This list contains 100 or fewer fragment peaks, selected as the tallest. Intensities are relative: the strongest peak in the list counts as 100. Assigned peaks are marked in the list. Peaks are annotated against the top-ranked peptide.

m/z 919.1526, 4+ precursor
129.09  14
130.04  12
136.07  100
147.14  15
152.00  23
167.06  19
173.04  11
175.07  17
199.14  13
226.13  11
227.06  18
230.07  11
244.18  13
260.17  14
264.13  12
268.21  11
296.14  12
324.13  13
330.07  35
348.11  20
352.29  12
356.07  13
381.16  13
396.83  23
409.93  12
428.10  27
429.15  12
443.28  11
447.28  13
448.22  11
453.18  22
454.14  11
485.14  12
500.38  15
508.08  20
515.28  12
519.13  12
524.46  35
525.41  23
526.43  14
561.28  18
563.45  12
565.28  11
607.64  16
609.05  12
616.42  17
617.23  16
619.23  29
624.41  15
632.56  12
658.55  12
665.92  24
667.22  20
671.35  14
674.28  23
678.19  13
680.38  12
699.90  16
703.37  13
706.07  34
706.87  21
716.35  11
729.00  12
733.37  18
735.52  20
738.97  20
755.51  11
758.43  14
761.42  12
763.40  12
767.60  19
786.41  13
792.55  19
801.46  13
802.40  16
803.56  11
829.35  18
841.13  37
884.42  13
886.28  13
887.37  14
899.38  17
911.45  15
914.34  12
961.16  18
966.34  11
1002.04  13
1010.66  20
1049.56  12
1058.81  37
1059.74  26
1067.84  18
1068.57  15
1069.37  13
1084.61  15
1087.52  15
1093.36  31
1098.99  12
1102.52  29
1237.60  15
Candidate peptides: unassigned
Neutral mass: 3672.581 Da

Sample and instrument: The sample derives from Mus musculus. What were the spectra measured on? Orbitrap Fusion Lumos. MS2 resolution: low (0.5 m/z tolerance).